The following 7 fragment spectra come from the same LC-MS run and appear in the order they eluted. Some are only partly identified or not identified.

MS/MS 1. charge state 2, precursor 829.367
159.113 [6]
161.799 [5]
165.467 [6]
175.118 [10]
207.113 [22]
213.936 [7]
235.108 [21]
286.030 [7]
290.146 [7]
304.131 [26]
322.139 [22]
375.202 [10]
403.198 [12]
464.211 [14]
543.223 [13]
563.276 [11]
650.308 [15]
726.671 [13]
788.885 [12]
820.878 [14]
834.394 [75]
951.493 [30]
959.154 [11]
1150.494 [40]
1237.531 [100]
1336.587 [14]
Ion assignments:
ion	m/z
y1	175.118
y2	290.146
y4	464.211
y5	563.276
y6	650.308
y8	834.394
y11	1150.494
y12	1237.531
y13	1336.587
b2	235.108
b3	322.139
b3-H2O	304.131
b4-H2O	403.198
a2	207.113
Match: AYSVSSDNPSSVSSDR, 99%

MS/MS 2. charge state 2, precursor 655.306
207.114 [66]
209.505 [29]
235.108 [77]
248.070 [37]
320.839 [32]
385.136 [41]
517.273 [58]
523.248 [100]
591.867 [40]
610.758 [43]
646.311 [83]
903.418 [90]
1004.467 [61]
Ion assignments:
ion	m/z
y5	517.273
y6	646.311
y8	903.418
y9	1004.467
b2	235.108
a2	207.114
Match: SFATQEEAAAER, 90%

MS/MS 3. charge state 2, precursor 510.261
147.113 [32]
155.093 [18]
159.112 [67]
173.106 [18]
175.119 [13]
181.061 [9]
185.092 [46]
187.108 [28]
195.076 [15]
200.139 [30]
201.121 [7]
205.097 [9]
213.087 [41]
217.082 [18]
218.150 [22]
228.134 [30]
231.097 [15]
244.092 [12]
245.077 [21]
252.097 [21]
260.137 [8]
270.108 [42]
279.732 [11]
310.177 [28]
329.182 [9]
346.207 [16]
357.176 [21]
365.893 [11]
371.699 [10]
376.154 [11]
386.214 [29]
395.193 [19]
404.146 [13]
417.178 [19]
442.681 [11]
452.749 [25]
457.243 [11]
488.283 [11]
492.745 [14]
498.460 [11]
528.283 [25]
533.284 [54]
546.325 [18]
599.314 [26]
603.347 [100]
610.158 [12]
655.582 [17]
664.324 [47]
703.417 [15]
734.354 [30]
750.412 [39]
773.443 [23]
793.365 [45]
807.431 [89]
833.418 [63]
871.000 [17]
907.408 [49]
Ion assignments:
ion	m/z
y1	147.113
y2	218.150
y3	346.207
y5	546.325
y6	603.347
y7	750.412
y8	807.431
y9 2+	452.749
b2	213.087
b3	270.108
b4	417.178
y2-H2O	200.139
y2-NH3	201.121
y3-NH3	329.182
b2-H2O	195.076
b3-H2O	252.097
a2	185.092
Match: DPGFGSLQAK, 99%

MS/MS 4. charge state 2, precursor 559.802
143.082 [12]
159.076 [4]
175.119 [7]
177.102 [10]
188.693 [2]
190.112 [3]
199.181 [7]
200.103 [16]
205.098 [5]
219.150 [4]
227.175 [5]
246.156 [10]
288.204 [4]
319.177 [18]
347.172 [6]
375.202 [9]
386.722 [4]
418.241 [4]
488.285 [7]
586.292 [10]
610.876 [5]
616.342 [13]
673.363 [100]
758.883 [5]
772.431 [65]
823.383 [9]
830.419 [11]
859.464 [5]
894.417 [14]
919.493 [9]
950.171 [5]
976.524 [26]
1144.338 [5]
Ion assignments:
ion	m/z
y1	175.119
y2	246.156
y3	375.202
y4	488.285
y5	616.342
y6	673.363
y7	772.431
y7 2+	386.722
y8	919.493
y9	976.524
b2	143.082
b3	200.103
b4	347.172
a4	319.177
GF-CO internal	177.102
GF internal	205.098
Match: AAGFVGQLEAR, 99%

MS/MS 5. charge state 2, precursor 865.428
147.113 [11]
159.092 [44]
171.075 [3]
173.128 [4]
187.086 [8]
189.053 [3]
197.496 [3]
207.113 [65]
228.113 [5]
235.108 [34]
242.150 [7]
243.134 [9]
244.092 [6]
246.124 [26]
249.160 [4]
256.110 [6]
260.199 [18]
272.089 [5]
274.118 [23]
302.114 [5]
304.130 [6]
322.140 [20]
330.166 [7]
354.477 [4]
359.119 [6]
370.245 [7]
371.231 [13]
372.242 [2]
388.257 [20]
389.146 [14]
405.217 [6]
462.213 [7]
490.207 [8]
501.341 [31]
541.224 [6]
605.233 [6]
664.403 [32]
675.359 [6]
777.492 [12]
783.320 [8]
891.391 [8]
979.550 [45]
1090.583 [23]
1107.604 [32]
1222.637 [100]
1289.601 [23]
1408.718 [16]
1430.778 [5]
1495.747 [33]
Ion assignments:
ion	m/z
y1	147.113
y2	260.199
y3	388.257
y4	501.341
y5	664.403
y6	777.492
y8	979.550
y9	1107.604
y10	1222.637
y11	1408.718
y12	1495.747
b2	235.108
b3	322.140
y3-H2O	370.245
y3-NH3	371.231
y9-NH3	1090.583
b3-H2O	304.130
b4-H2O	490.207
b5-H2O	605.233
a2	207.113
LQ internal	242.150
DQ internal	244.092
SW-CO internal	246.124
SW-H2O internal	256.110
SW internal	274.118
WD internal	302.114
DQD internal	359.119
SWD internal	389.146
YLQ internal	405.217
imm(W)	159.092
Match: SFSWDQDSLYLQLK, 99%

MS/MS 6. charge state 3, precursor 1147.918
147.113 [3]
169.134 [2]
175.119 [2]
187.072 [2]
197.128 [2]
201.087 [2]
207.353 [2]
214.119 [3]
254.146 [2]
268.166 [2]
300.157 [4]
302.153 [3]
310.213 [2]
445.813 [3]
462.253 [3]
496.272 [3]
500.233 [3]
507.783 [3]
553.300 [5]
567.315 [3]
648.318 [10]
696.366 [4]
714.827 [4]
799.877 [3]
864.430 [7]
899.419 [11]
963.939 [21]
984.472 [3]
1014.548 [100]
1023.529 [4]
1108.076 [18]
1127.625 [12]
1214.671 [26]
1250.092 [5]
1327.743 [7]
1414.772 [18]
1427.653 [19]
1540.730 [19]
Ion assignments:
ion	m/z
y1	147.113
y4	462.253
y6	648.318
y10	1014.548
y10 2+	507.783
y11	1127.625
y12	1214.671
y13	1327.743
y14	1414.772
b2	214.119
b12	1427.653
b13	1540.730
b16 2+	899.419
b17 2+	963.939
PV-CO internal	169.134
GE internal	187.072
PV internal	197.128
EA internal	201.087
IPG internal	268.166
LGE internal	300.157
PVL internal	310.213
PGLVGE internal	553.300
PVLGEA internal	567.315
Match: VNMEEEDRVEPVLGEAEVSISIPGLVGESVEK isolated at M+2, 90%

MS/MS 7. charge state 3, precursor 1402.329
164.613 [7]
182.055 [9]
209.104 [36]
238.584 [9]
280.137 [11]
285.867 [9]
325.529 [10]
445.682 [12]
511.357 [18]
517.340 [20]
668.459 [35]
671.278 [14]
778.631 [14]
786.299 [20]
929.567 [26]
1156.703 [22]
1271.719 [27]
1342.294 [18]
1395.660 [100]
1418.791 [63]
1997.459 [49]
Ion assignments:
ion	m/z
y5	517.340
y9	929.567
y11	1156.703
y12	1271.719
y13	1418.791
b2	209.104
b3	280.137
b6	671.278
b7	786.299
Match: AHAEDFDAEEGELIKEEN(deam)EQEEEIFDQVGEILGTLVK isolated at M+1, 45% / AHAEDFDAEEGELIKEENEQEEEIFDQVGEILGTLVK isolated at M+2, 35% / AHAEDFDAEEGELIKEENEQ(deam)EEEIFDQVGEILGTLVK isolated at M+1, 10%
The extra dalton could be deamidation or an isotope peak.

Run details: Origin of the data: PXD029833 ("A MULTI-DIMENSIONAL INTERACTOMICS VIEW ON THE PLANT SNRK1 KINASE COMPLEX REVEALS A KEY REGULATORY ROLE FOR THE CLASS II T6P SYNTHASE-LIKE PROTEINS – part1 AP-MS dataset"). Sample origin: Arabidopsis thaliana. GSrhino tag affinity purification on IgG magnetic beads from total protein extracts (some with DSP cross-linking or digitonin, or TAP), on-bead or in-solution Trypsin/Lys-C digestion, label-free LC-MS/MS on LTQ Orbitrap Velos or Q Exactive. Proteins were cut into peptides with trypsin.